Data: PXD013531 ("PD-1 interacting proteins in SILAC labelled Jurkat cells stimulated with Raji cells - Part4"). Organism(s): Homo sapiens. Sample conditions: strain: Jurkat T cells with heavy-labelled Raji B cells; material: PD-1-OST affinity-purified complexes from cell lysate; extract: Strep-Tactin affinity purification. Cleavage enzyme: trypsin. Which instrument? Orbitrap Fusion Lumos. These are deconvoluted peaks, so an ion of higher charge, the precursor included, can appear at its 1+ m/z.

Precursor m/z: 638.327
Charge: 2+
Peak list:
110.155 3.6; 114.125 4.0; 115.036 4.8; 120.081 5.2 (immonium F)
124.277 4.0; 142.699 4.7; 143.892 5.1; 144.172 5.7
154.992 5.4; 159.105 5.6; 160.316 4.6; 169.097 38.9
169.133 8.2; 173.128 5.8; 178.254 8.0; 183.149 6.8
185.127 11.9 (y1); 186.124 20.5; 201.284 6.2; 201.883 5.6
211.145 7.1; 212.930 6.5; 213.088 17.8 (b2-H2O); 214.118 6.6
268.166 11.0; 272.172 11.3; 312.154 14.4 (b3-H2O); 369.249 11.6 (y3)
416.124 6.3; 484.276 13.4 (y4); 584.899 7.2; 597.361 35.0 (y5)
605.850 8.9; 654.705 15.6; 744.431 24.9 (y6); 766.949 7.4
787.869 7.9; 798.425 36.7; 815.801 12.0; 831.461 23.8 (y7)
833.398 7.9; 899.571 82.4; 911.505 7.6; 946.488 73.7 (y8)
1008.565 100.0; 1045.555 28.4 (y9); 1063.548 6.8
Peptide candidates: {"ETVDSFLDLAR[+10.0083]": "99%"}
PTMs: a heavy SILAC label on R11 | Molecular formula: C49[13C]6H88N10[15N]4O20 | Theoretical neutral mass: 1274.6382 Da | Share of listed intensity explained: 34% | Backbone bonds with an ion: 8 of 10 | Taxon: Homo sapiens